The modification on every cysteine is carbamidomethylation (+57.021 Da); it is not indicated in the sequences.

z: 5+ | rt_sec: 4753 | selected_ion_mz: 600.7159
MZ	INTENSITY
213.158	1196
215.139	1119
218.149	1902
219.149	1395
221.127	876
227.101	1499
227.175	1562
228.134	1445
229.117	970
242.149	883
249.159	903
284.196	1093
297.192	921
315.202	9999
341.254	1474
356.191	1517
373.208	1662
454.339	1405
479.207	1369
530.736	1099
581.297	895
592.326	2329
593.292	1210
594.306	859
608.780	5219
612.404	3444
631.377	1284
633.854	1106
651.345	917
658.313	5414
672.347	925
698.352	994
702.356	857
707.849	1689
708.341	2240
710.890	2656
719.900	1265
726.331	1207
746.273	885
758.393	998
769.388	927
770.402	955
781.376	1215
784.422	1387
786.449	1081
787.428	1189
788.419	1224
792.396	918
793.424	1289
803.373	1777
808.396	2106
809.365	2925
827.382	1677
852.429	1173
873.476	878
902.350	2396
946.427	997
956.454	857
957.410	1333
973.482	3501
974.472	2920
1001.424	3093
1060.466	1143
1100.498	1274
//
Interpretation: KVIISAPAKNEDATFVVGVNHTDYDPAK, probability 0.99
Monoisotopic mass: 2998.5400 Da | Error: +1.0 ppm | Explained intensity: 46% | Bonds covered: 14 of 27 | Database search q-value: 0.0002 | Observed mass: 2998.543 Da
What each peak is:
| m/z | ion |
|---|---|
| 213.158 | int. VI |
| 218.149 | y2 |
| 227.175 | int. II |
| 297.192 | y3-H2O |
| 315.202 | y3 |
| 341.254 | b3 |
| 454.339 | b4 |
| 530.736 | y9 2+ |
| 593.292 | y5 |
| 608.780 | y11 2+ |
| 612.404 | b6 |
| 633.854 | b12 2+ |
| 658.313 | y12 2+ |
| 707.849 | y13 2+ |
| 710.890 | b14-H2O 2+ |
| 719.900 | b14 2+ |
| 781.376 | y14 2+ |
| 784.422 | b15-H2O 2+ |
| 793.424 | b15 2+ |
| 809.365 | y7 |
| 946.427 | y8 |
| 1060.466 | y9 |

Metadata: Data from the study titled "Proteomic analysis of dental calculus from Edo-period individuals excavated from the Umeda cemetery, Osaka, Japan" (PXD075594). Conditions of this sample: organism: Homo sapiens; material: dental calculus (archaeological). Digestion enzyme: trypsin. Which instrument and fragmentation? Q Exactive Plus and HCD.